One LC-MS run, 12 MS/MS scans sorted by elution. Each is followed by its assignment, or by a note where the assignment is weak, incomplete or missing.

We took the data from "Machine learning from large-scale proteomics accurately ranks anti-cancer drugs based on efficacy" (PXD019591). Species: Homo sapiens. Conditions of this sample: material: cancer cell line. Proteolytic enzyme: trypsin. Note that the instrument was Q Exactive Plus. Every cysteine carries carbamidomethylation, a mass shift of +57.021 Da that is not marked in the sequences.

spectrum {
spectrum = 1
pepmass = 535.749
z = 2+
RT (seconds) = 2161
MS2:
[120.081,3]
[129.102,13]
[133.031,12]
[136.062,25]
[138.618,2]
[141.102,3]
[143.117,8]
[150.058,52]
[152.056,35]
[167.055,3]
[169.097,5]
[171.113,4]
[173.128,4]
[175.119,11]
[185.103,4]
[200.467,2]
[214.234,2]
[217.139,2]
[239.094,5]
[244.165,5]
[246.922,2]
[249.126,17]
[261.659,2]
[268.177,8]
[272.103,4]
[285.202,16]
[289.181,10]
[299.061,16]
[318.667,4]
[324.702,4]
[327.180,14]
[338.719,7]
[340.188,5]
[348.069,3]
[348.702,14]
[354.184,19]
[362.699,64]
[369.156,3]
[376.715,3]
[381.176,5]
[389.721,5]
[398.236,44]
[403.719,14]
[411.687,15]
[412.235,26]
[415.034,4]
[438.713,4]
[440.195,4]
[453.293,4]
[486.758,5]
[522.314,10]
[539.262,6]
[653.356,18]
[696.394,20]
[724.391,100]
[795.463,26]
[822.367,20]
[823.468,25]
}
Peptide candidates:
* KRPAS[Phospho]MAVM (confident)
Calculated mass: 1069.4814 Da
Matched peaks:
- y1, 150.06
- y2, 249.13
- b2, 285.20
- b4, 453.29
- b7, 822.37
- b7(2+), 411.69
- b2-17, 268.18
- b5-98, 522.31
- b5-98(2+), 261.66
- b6-98, 653.36
- b6-98(2+), 327.18
- b7-98, 724.39
- b7-98(2+), 362.70
- b8-98(2+), 412.24
- parent-98(2+), 486.76
- int. PA-28, 141.10
- int. AV-28, 143.12
- int. PA, 169.10
- int. AV, 171.11

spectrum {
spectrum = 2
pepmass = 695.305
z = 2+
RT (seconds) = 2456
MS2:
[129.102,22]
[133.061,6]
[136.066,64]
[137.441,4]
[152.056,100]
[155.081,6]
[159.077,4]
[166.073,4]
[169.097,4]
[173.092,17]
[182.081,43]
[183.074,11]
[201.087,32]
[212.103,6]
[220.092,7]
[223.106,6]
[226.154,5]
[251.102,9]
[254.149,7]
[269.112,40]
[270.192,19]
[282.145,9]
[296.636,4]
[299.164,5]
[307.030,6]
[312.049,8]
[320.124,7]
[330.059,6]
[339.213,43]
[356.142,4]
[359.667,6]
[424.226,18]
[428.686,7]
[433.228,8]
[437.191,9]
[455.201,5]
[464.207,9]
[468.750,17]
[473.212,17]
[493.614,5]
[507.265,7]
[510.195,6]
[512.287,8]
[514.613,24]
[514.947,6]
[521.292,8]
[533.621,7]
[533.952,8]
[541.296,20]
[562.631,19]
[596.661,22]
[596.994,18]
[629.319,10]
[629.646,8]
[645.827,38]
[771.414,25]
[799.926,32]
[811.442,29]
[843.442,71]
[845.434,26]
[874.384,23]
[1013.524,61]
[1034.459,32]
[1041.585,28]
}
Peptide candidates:
* RLS[Phospho]PPSSSAASSY (fairly confident)
Calculated mass: 1388.5973 Da
Matched peaks:
- y1, 182.08
- y2, 269.11
- y3, 356.14
- b2, 270.19
- b3, 437.19
- b6(2+), 359.67
- b10, 1034.46
- y2-18, 251.10
- b3-98, 339.21
- b8-18, 874.38
- b9-98(2+), 433.23
- b9-18(2+), 473.21
- b10-98(2+), 468.75
- int. PPS, 282.15

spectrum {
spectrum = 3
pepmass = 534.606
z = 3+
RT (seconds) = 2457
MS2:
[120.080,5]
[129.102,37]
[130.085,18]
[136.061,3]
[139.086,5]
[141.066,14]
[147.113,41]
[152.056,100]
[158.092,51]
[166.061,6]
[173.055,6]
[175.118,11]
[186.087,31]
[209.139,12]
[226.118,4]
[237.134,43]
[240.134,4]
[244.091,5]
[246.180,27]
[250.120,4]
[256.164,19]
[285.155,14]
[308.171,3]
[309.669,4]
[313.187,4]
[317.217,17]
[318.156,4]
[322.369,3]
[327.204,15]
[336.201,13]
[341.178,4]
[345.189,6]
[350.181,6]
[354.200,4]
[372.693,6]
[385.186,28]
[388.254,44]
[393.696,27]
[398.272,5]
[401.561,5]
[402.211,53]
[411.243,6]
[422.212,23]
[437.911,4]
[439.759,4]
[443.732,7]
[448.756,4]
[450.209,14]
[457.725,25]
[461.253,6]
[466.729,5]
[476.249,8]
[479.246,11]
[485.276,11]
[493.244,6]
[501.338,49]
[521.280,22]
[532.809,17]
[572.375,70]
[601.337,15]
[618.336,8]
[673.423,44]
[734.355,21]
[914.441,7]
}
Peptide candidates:
* NAVHVSGS[Phospho]PTALAAVK (leaning)
* NAVHVS[Phospho]GSPTALAAVK (doubtful)
Matched peaks, assuming the first:
- y1, 147.11
- y2, 246.18
- y3, 317.22
- y4, 388.25
- y5, 501.34
- y6, 572.38
- y7, 673.42
- b2, 186.09
- b3, 285.16
- b4, 422.21
- b5, 521.28
- y1-18, 129.10
- y1-17, 130.09
- b8-98, 734.36
- b10-98(2+), 466.73
- a2, 158.09
- int. VH-28, 209.14
- int. VH, 237.13
- int. ALA, 256.16
- int. AVH, 308.17
- int. ALAA, 327.20
- int. VHV, 336.20

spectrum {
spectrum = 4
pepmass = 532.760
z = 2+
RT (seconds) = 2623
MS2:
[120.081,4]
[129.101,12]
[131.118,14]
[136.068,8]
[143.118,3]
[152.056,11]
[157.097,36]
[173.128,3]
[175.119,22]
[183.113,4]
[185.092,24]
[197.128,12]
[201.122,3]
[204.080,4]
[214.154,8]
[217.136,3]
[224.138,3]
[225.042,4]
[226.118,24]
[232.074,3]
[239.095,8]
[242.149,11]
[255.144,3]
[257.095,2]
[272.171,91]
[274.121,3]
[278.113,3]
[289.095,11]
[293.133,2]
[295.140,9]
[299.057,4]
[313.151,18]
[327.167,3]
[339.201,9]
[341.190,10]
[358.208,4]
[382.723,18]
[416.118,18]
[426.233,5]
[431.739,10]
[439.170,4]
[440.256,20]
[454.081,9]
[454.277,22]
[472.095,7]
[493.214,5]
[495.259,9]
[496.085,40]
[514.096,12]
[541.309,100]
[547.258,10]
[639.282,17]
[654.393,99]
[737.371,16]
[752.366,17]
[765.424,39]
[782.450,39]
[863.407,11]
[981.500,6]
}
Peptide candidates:
* SPQLSLS[Phospho]PR (confident)
Calculated mass: 1063.5063 Da
Matched peaks:
- y1, 175.12
- y2, 272.17
- y3, 439.17
- y5, 639.28
- y6, 752.37
- b2, 185.09
- b3, 313.15
- b4, 426.23
- y2-17, 255.14
- y3-98, 341.19
- y4-98, 454.28
- y5-98, 541.31
- y6-98, 654.39
- y7-98, 782.45
- y7-17, 863.41
- y8-98(2+), 440.26
- b3-18, 295.14
- b5-18, 495.26
- a2, 157.10
- int. LS-28, 173.13
- int. LS-18, 183.11
- int. LS, 201.12
- int. QL-28, 214.15
- int. PQ, 226.12
- int. QL, 242.15
- int. PQL, 339.20

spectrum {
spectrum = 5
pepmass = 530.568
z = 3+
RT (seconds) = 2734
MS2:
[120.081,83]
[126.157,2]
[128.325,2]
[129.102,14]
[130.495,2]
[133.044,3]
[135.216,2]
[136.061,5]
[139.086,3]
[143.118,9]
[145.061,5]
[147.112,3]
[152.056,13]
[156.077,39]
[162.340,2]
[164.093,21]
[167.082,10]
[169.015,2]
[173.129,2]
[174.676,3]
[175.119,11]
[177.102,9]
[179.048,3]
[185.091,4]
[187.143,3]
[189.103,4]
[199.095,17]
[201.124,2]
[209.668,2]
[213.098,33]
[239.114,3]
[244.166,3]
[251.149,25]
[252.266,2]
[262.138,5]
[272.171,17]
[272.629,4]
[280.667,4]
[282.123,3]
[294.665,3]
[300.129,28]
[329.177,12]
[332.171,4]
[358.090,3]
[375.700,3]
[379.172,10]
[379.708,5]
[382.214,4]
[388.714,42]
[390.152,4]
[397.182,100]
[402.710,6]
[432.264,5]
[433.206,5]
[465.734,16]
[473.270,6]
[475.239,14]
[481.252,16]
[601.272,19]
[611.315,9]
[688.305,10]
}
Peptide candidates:
* LHHSLS[Phospho]FSGFPSGH (fairly confident)
Calculated mass: 1588.6824 Da
Matched peaks:
- y1, 156.08
- y2, 213.10
- y3, 300.13
- y4, 397.18
- y4(2+), 199.10
- y5(2+), 272.63
- y6, 601.27
- y7, 688.31
- b2, 251.15
- b4, 475.24
- b5(2+), 294.67
- y4-18, 379.17
- b6-98(2+), 329.18
- b7-98(2+), 402.71
- int. SG, 145.06
- int. PS-18, 167.08
- int. SL-28, 173.13
- int. PS, 185.09
- int. SL, 201.12
- imm(F), 120.08

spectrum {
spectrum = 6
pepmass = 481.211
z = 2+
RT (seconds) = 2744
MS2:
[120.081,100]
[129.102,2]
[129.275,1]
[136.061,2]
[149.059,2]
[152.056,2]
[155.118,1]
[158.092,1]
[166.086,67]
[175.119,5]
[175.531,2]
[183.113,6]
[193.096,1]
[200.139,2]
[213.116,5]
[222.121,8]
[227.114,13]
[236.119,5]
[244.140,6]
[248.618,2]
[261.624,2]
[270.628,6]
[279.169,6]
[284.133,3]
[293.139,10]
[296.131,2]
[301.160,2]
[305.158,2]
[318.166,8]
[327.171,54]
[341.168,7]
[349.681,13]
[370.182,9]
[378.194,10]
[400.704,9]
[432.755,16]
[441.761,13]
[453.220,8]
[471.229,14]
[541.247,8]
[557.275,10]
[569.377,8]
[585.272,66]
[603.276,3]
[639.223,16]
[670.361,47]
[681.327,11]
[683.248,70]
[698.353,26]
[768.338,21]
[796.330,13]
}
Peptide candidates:
* SRGS[Phospho]TNLF (fairly confident)
* SRGST[Phospho]NLF (doubtful)
Calculated mass: 960.4066 Da
Matched peaks, assuming the first:
- y1, 166.09
- y2, 279.17
- b2, 244.14
- b3, 301.16
- b6, 683.25
- b7, 796.33
- b2-17, 227.11
- b3-17, 284.13
- b4-98, 370.18
- b5-98, 471.23
- b5-98(2+), 236.12
- b6-98, 585.27
- b6-98(2+), 293.14
- b7-98, 698.35
- b7-98(2+), 349.68
- a7, 768.34
- imm(F), 120.08

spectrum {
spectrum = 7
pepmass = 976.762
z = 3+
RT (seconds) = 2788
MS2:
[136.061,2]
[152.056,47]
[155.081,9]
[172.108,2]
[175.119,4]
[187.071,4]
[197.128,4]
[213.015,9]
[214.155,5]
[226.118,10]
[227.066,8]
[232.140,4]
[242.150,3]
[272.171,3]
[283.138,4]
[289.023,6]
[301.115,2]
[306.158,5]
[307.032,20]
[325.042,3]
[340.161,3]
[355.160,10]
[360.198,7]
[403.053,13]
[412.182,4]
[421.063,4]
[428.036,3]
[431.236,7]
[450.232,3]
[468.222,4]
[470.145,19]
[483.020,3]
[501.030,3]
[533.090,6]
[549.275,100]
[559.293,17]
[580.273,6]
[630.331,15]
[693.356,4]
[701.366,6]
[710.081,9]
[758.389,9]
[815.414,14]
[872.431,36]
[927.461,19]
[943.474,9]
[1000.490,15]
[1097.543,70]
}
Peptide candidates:
* QLPGAEGPAIS[Phospho]DGEEGGGEPGAGGGAAGAAGAGR (fairly confident)
Calculated mass: 2927.2683 Da
Matched peaks:
- y1, 175.12
- y2, 232.14
- y4, 360.20
- y5, 431.24
- y7, 559.29
- y8, 630.33
- y9, 701.37
- y10, 758.39
- y11, 815.41
- y12, 872.43
- y13, 943.47
- y14, 1000.49
- y15, 1097.54
- y15(2+), 549.28
- b2, 242.15
- b5-17, 450.23
- a2, 214.16
- int. PG, 155.08
- int. EG, 187.07
- int. PGA, 226.12
- int. PGAG, 283.14
- int. EGGG, 301.12
- int. PGAGG, 340.16
- int. PGAE, 355.16
- int. PGAEG, 412.18

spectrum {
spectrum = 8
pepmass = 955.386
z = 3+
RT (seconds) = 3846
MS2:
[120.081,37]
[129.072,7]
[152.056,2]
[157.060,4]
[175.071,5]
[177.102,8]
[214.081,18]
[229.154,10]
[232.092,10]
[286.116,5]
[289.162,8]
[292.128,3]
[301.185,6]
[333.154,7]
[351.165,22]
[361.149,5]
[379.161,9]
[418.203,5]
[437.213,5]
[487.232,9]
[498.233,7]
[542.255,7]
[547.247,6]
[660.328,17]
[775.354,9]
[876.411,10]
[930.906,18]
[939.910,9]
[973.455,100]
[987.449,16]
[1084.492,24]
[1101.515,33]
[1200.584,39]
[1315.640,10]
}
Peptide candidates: not identified

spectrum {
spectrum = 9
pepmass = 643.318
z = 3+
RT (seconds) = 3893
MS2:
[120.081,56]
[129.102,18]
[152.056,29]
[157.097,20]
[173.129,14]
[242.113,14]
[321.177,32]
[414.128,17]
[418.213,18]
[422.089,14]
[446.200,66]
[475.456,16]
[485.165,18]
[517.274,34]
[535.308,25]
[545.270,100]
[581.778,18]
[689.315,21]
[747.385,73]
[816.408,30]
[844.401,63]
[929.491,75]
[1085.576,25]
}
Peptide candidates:
* PSGGFVISGVLS[Phospho]PDTISSK (fairly confident)
Calculated mass: 1926.9340 Da
Matched peaks:
- y3, 321.18
- y5, 535.31
- y7, 747.39
- b3, 242.11
- b5, 446.20
- b6, 545.27
- y1-18, 129.10
- y8-98, 816.41
- y9-98, 929.49
- y11-98, 1085.58
- a2, 157.10
- a6, 517.27
- imm(F), 120.08

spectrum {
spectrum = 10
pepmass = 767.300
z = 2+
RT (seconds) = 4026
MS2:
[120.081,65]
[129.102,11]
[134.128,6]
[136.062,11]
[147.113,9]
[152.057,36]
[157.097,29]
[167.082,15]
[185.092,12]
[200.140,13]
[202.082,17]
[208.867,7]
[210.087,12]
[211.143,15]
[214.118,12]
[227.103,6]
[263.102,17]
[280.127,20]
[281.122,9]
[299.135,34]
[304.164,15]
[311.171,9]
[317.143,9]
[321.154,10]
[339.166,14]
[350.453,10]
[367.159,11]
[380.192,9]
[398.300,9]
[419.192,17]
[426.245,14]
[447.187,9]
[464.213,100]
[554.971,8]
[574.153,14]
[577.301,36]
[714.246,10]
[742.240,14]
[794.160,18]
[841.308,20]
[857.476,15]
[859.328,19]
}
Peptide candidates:
* VNSDCDS[Phospho]VLPSNF (tentative)
* VNS[Phospho]DCDSVLPSNF (doubtful)
Matched peaks, assuming the first:
- y2, 280.13
- y3, 367.16
- y4, 464.21
- y5, 577.30
- b2, 214.12
- y2-17, 263.10
- y4-17, 447.19
- b8-98, 859.33
- int. PSN-18, 281.12
- int. PSN, 299.14
- imm(F), 120.08

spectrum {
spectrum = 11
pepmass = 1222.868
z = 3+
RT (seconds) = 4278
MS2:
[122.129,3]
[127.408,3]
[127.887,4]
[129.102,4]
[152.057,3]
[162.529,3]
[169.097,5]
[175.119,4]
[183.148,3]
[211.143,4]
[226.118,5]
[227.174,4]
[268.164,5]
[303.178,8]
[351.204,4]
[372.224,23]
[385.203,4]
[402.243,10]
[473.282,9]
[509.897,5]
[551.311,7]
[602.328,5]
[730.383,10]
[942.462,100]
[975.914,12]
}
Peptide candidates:
* GPSPLVTMT[Phospho]PAVPAVTPVDEESS[Phospho]DGEPDQEAVQR selected as M+1 (doubtful)
* GPSPLVTMT[Phospho]PAVPAVT[Phospho]PVDEESSDGEPDQEAVQR selected as M+1 (doubtful)
* GPSPLVTMT[Phospho]PAVPAVTPVDEES[Phospho]SDGEPDQEAVQR selected as M+1 (doubtful)
* GPS[Phospho]PLVTMTPAVPAVTPVDEESS[Phospho]DGEPDQEAVQR selected as M+1 (doubtful)
Matched peaks, assuming the first:
- y1, 175.12
- y2, 303.18
- y3, 402.24
- y4, 473.28
- y5, 602.33
- y6, 730.38
- y8, 942.46
- b6, 551.31
- int. PA, 169.10
- int. PL-28, 183.15
- int. PL, 211.14
- int. PAV, 268.16

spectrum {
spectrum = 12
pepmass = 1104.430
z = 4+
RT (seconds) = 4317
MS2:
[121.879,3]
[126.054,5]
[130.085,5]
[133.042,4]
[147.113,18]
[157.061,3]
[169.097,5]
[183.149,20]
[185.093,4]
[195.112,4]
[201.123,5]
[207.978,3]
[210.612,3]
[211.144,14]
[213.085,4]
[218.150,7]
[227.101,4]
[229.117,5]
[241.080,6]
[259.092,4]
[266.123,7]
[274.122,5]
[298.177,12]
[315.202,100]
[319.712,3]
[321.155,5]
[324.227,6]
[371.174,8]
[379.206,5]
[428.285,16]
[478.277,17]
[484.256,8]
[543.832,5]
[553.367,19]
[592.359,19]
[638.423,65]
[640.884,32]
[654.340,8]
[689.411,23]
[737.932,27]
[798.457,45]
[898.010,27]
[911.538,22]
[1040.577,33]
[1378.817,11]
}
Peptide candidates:
* HQIVTMS[Phospho]NDVS[Phospho]EEES[Phospho]EEEEEDSDEEEVELCPILPAK (doubtful)
* HQIVTMS[Phospho]NDVS[Phospho]EEESEEEEEDS[Phospho]DEEEVELCPILPAK (doubtful)
* HQIVTMS[Phospho]NDVSEEES[Phospho]EEEEEDS[Phospho]DEEEVELCPILPAK (doubtful)
* HQIVTMSNDVS[Phospho]EEES[Phospho]EEEEEDS[Phospho]DEEEVELCPILPAK (doubtful)
Matched peaks, assuming the first:
- y1, 147.11
- y2, 218.15
- y3, 315.20
- y4, 428.29
- y6, 638.42
- y6(2+), 319.71
- y7, 798.46
- y8, 911.54
- y9, 1040.58
- b2, 266.12
- b3, 379.21
- b4, 478.28
- y1-17, 130.09
- y2-17, 201.12
- y3-17, 298.18
- int. PA, 169.10
- int. PI-28, 183.15
- int. PI, 211.14
- int. EV, 229.12
- int. EE-18, 241.08
- int. EE, 259.09
- int. LC, 274.12
- int. PIL, 324.23
- int. LCP, 371.17
- int. LCPI, 484.26
- imm(C(cam)), 133.04